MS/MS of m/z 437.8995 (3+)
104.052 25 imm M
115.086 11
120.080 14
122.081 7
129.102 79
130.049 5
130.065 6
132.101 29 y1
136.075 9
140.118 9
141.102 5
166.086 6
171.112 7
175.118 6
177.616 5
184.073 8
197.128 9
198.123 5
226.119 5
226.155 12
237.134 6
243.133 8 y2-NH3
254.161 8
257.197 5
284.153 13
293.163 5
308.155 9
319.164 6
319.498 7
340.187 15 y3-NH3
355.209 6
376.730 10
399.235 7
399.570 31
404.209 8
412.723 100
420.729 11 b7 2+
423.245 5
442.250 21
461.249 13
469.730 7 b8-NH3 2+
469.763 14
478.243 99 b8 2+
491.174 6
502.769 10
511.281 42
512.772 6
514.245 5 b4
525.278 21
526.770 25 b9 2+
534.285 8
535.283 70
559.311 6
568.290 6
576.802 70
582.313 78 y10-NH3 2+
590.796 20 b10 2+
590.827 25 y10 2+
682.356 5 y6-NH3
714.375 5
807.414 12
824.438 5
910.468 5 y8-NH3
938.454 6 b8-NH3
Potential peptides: {"MPREVARDPQL": "almost certain, 99%"}
Elemental formula: C55H94N18O17S | Calculated mass: 1310.6765 Da | Bond coverage: 6 of 10 | Residues the ladder does not order: P2-E4, V5-R7

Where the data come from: Source species: Homo sapiens. Recorded for this sample: clinical group: metastatic ovarian cancer; extract: HLA class I immunopeptidome. Keep in mind that nobody digested this sample with a protease before measuring it. Measured on Orbitrap Eclipse (HCD).